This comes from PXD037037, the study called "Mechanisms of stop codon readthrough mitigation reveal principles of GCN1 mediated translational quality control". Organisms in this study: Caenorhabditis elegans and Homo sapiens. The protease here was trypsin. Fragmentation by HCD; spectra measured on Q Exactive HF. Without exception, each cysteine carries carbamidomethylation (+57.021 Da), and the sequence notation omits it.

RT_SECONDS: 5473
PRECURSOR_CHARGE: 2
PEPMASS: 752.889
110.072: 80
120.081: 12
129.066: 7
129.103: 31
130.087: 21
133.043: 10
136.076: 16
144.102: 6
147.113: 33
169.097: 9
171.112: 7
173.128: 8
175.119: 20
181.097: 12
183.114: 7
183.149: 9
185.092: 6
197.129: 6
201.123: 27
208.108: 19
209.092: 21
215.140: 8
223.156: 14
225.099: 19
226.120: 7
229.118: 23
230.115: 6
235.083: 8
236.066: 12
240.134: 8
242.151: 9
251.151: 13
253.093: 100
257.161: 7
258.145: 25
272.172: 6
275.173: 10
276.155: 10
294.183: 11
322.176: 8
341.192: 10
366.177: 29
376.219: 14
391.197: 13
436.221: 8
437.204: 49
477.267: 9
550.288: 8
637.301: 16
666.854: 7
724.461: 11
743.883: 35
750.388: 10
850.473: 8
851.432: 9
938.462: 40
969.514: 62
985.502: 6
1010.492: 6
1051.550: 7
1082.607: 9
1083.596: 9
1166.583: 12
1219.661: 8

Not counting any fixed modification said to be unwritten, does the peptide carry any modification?
No, none.

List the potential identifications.
QPIDISTLCTTQK (99%)

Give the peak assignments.
129.103 -> y1-H2O, 130.087 -> y1-NH3, 133.043 -> immonium C(cam), 147.113 -> y1, 208.108 -> b2-H2O, 209.092 -> b2-NH3, 226.120 -> b2, 257.161 -> y2-H2O, 258.145 -> y2-NH3, 275.173 -> y2, 322.176 -> b3-NH3, 376.219 -> y3, 436.221 -> b4-H2O, 437.204 -> b4-NH3, 477.267 -> y4, 550.288 -> b5-NH3, 637.301 -> y5, 743.883 -> precursor-H2O^2, 750.388 -> y6, 850.473 -> b8-H2O, 851.432 -> y7, 938.462 -> y8, 1010.492 -> b9-H2O, 1051.550 -> y9, 1166.583 -> y10

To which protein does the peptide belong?
Large ribosomal subunit protein uL15m (mrpl-15, Q9BPN6, Caenorhabditis elegans), residues 114 to 126.

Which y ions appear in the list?
y1, y2, y3, y4, y5, y6, y7, y8, y9 and y10.

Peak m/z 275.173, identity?
That peak, m/z 275.173, is y2: the last 2 residues (QK), charge 1+.